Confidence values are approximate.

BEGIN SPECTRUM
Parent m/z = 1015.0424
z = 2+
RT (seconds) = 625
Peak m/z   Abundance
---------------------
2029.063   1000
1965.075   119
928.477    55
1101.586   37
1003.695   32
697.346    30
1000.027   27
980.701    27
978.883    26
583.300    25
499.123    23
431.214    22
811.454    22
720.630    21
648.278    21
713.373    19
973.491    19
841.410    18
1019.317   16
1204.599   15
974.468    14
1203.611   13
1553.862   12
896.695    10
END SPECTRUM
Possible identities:
* AVDQSVLLM[+15.9949]KPETELSPR (possible)
Fragment assignments: y(8) (928.477), b(10) (1101.586), b(7) (713.373), b(9) (973.491), y(10) (1203.611)

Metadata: The protease here was trypsin.